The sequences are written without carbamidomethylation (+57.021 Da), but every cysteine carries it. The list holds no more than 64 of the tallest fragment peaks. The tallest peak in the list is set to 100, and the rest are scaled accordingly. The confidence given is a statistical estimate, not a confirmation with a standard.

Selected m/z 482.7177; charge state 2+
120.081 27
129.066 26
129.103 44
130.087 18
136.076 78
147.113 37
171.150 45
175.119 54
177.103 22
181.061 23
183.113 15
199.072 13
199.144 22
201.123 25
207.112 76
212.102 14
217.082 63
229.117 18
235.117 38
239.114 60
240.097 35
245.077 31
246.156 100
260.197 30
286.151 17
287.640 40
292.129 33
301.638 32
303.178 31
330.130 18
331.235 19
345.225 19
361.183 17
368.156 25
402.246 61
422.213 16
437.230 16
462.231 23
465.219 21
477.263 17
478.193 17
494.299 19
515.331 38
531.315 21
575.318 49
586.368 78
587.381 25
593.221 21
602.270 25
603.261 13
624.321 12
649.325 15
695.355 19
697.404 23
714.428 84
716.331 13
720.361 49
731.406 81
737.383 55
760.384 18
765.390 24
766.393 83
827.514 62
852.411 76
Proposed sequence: DEAEEMLK
ID confidence: high, 90%
Modified residues: none; Chemical formula: C39H65N9O17S; Error: -1.1 ppm; Intensity explained: 13%; Cleavages seen: 4 of 7; From protein: Uncharacterized protein (Moth_1808, Q2RHI1); Species: Moorella thermoacetica; Order not shown by the fragments: D1-E2, E4-M6
Ion assignments: a(2) 217.082, y(6) 720.361, y(1)-H2O 129.103, y(1) 147.113, b(2) 245.077, y(2) 260.197, y(1)-NH3 130.087, y(5) 649.325
Likely also present: QQEPHLQALVQR (3+, m/z 482.93): y(1) 175.119, y(2) 303.178, y(3) 402.246, y(4) 515.331, y(5) 586.368, y(6) 714.428, y(7) 827.514

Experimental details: This sample is of Moorella thermoacetica ATCC 39073 origin. Experimental condition: strain: ATCC 39073. The digest was prepared with trypsin. Spectra were recorded on Orbitrap Fusion Lumos using HCD fragmentation.